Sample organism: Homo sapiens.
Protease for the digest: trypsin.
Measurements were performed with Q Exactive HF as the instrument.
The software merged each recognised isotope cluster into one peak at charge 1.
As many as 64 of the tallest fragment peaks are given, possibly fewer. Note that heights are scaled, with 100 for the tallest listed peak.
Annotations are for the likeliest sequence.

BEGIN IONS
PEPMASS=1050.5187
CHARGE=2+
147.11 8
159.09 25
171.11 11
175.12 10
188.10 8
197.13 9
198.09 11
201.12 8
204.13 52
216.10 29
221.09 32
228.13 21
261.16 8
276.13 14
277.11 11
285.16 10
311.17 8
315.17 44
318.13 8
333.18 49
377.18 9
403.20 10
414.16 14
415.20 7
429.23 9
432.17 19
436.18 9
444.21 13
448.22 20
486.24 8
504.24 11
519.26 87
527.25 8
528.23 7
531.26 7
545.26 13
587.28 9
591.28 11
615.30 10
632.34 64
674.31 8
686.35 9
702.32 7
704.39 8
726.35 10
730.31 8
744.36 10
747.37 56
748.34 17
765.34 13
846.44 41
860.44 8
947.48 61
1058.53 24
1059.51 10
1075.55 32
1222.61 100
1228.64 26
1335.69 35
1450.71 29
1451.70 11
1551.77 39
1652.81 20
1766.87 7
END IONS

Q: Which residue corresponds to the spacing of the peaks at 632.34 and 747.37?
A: The match is aspartate (D): gap 115.03, residue mass 115.03.

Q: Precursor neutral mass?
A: Neutral mass: 2099.023 Da; formula: (m/z − 1.00728) × 2.

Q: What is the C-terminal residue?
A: That is lysine (K).

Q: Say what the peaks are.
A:
147.11 → y1 +K
204.13 → y2 +G
333.18 → y3 +E
519.26 → y4 +W
632.34 → y5 +L
747.37 → y6 +D
846.44 → y7 +V
947.48 → y8 +T
1075.55 → y9 +Q
1222.61 → y10 +F
1335.69 → y11 +I
1450.71 → y12 +D
1551.77 → y13 +T
1652.81 → y14 +T
1766.87 → y15 +N
221.09 → b2 +YG
448.22 → b4 +IN
765.34 → b7 +TTD
315.17 → y3-18
1058.53 → y9-17
531.26 → b5-18
171.11 → int. GI
188.10 → int. NT-28
198.09 → int. NT-18
201.12 → int. TV
216.10 → int. NT
228.13 → int. IN
261.16 → int. IF
276.13 → int. FQ
285.16 → int. GIN
318.13 → int. TTD
377.18 → int. FQT
415.20 → int. DLW
432.17 → int. NTTD
444.21 → int. QTVD
486.24 → int. LWEG
504.24 → int. DIFQ
159.09 → immonium W

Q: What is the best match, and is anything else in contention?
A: YGINTTDIFQTVDLWEGK - 0.99

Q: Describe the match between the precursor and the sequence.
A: The deviation from the calculated m/z of 1050.5178 is +0.8 ppm.

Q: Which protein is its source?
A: Transgelin-2 (TAGLN2, P37802), residues 103 to 120.

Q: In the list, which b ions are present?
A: b2, b4 and b7.